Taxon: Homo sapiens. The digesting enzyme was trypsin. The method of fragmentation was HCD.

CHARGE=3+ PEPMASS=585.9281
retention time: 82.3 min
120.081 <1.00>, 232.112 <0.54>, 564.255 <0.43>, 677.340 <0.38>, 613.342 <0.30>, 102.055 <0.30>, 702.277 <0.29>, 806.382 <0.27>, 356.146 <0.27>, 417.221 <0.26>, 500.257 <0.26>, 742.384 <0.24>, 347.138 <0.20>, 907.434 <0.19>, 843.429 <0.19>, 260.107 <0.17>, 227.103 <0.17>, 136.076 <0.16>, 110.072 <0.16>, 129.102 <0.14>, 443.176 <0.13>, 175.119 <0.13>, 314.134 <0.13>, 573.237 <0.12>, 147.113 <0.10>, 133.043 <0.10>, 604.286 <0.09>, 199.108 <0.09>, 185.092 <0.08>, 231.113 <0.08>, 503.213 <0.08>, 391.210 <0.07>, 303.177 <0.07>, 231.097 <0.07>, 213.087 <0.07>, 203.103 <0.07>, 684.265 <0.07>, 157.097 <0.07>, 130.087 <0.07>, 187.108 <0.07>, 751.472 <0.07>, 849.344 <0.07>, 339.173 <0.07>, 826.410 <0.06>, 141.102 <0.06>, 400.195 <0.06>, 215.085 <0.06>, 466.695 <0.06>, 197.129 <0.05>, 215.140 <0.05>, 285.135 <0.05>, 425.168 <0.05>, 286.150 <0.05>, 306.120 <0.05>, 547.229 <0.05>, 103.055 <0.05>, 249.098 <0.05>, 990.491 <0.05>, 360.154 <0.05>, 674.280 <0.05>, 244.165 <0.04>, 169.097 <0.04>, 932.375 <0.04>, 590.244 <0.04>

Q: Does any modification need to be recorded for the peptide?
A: Yes, the peptide has carbamidomethylation on C1 and oxidation on M11.

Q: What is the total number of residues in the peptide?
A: 14 residues long.

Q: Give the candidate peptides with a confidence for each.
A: C(cam)VSPEEFTEIM(ox)NQR, 99%

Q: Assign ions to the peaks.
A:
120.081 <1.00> [Imm-F], 232.112 <0.54> [a2], 564.255 <0.43> [y4], 677.340 <0.38> [y5], 613.342 <0.30> [y5-CH4SO], 102.055 <0.30> [Imm-E], 702.277 <0.29> [b6], 806.382 <0.27> [y6], 356.146 <0.27> [PEE internal], 417.221 <0.26> [y3], 500.257 <0.26> [y4-CH4SO], 742.384 <0.24> [y6-CH4SO], 347.138 <0.20> [b3], 907.434 <0.19> [y7], 843.429 <0.19> [y7-CH4SO], 260.107 <0.17> [b2], 227.103 <0.17> [PE internal], 136.076 <0.16> [none], 110.072 <0.16> [none], 129.102 <0.14> [none], 443.176 <0.13> [SPEE internal], 175.119 <0.13> [y1], 314.134 <0.13> [SPE internal], 573.237 <0.12> [b5], 147.113 <0.10> [none], 133.043 <0.10> [a1], 604.286 <0.09> [none], 199.108 <0.09> [PE-CO internal], 185.092 <0.08> [SP internal], 231.113 <0.08> [none], 503.213 <0.08> [PEEF internal], 391.210 <0.07> [none], 303.177 <0.07> [y2], 231.097 <0.07> [TE internal], 213.087 <0.07> [TE-H2O internal], 203.103 <0.07> [TE-CO internal], 684.265 <0.07> [b6-H2O], 157.097 <0.07> [SP-CO internal], 130.087 <0.07> [none], 187.108 <0.07> [VS internal], 751.472 <0.07> [none], 849.344 <0.07> [b7], 339.173 <0.07> [y5++], 826.410 <0.06> [none], 141.102 <0.06> [none], 400.195 <0.06> [y3-NH3], 215.085 <0.06> [none], 466.695 <0.06> [none], 197.129 <0.05> [none], 215.140 <0.05> [none], 285.135 <0.05> [none], 425.168 <0.05> [none], 286.150 <0.05> [y2-NH3], 306.120 <0.05> [none], 547.229 <0.05> [y4-NH3], 103.055 <0.05> [none], 249.098 <0.05> [none], 990.491 <0.05> [none], 360.154 <0.05> [none], 674.280 <0.05> [a6], 244.165 <0.04> [none], 169.097 <0.04> [VS-H2O internal], 932.375 <0.04> [b8-H2O], 590.244 <0.04> [none]